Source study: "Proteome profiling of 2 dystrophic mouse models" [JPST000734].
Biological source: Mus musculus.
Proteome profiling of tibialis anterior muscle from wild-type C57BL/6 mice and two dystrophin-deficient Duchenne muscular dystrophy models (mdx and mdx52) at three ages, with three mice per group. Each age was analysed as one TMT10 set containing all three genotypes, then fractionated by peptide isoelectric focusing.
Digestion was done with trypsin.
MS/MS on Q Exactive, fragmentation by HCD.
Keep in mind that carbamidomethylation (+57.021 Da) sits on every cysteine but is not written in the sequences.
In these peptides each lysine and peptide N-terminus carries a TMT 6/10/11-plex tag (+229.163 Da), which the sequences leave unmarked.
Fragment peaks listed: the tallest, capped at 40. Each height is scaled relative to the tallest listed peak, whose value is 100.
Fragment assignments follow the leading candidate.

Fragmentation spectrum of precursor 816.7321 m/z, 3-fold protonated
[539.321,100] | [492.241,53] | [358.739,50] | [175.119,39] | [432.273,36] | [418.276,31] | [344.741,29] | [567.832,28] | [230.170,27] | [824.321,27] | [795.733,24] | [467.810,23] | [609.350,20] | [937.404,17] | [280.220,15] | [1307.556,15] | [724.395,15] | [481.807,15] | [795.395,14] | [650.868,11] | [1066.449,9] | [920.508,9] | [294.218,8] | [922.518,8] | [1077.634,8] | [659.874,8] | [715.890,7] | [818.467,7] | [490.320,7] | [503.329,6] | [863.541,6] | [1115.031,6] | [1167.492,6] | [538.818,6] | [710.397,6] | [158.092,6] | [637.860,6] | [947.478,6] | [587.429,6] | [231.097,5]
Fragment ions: y1 +R at 175.119, y4 +STE at 492.241, y7 +GCD at 824.321, y8 +L at 937.404, y9 +E at 1066.449, y10 +T at 1167.492, b1 +K at 587.429, b1(2+) at 294.218, b2(2+) +E at 358.739, b3 +F at 863.541, b3(2+) at 432.273, b4(2+) +V at 481.807, b5 +D at 1077.634, b5(2+) at 539.321, b6(2+) +G at 567.832, y1-NH3 at 158.092, y12-CH4SO at 1307.556, parent-CH4SO(3+) at 795.395, int. TE at 231.097, tag ion at 230.170, parent-CH4SO(3+)+i at 795.733
Suggested sequence: KEFVDGM(ox)TELGCDSTER
Estimated confidence: near certain
Error: +1.2 ppm
Bonds covered: 12 of 16
Protein: DCN1-like protein 2 (Dcun1d2, Q8BZJ7)
Position in protein: 120-136
Organism: Mus musculus
Precursor neutral mass: 2447.174 Da
Stretches of unproven order: G11-D13, S14-E16